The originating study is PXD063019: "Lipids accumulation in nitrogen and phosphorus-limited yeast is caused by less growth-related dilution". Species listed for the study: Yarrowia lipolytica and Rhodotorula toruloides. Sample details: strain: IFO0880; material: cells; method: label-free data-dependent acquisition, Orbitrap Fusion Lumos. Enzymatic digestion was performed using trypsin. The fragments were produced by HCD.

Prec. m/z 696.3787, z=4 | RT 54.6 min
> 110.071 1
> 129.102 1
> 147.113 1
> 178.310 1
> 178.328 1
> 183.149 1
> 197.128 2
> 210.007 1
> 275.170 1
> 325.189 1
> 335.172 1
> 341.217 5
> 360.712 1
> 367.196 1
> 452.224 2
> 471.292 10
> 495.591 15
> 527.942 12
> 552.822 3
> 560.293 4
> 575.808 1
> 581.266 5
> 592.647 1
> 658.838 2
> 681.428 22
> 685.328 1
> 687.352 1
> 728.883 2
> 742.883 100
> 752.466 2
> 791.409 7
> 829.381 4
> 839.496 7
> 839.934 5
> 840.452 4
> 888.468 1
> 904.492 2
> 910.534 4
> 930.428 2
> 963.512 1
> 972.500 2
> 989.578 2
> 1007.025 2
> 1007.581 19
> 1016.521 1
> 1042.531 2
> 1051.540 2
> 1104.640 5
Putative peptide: SNLHEPSPANLRPAPPPPASAPLPVGAK
Match confidence: 99%
Close rivals: -
PTMs: none | Chemical formula: C125H200N36O36 | Cleavages seen: 14 of 27 | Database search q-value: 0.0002 | Order not shown by the fragments: S1-H4, P6-R12, P13-A14, P22-L23, P24-V25, G26-A27
Peak annotations: b14²⁺ at 742.883, y7 at 681.428, y11 at 1007.581, b14³⁺ at 495.591, b15³⁺ at 527.942, y5 at 471.292, b15²⁺ at 791.409, y9 at 839.496, b5 at 581.266, b16²⁺ at 839.934, y12 at 1104.640, y7²⁺ at 341.217, y10 at 910.534, b16³⁺ at 560.293, y12²⁺ at 552.822, b19²⁺ at 972.500, b21²⁺ at 1051.540, y8 at 752.466, b4 at 452.224, b12²⁺ at 658.838, y11-H2O at 989.578, b20-H2O²⁺ at 1007.025, b21-H2O²⁺ at 1042.531, int(PV) at 197.128, y3 at 275.170, y1 at 147.113, b17³⁺ at 592.647, immonium H at 110.071, b17²⁺ at 888.468, y1-H2O at 129.102, int(PVGA) at 325.189